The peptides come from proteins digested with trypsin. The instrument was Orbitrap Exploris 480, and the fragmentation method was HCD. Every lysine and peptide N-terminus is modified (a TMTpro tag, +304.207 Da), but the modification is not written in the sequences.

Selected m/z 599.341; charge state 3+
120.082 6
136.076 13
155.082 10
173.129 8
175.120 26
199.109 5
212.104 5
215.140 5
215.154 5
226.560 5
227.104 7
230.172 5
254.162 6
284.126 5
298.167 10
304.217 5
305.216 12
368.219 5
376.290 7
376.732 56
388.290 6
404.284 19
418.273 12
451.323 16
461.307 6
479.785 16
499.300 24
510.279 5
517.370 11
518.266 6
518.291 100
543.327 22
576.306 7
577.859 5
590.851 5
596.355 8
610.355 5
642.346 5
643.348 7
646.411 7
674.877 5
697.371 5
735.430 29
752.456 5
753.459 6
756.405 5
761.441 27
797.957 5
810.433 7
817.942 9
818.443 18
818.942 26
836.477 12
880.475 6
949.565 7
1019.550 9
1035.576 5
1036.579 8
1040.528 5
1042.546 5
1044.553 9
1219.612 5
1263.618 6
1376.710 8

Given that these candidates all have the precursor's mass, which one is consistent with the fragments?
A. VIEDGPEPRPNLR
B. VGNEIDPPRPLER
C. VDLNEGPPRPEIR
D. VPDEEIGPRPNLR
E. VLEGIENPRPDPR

Option A.

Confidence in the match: very high, 99%
Fragment assignments: 518.291 is y9++, 376.732 is y6++, 735.430 is y6-NH3, 761.441 is b4, 175.120 is y1, 499.300 is y4, 404.284 is b1, 305.216 is tag ion, 517.370 is b2, 155.082 is internal GP, 1044.553 is b7, 646.411 is b3, 227.104 is internal PE, 376.290 is a1, 254.162 is internal PR, 199.109 is internal PE-CO, 368.219 is y6-NH3++, 1035.576 is y9, 752.456 is y6, 212.104 is internal PN, 284.126 is internal GPE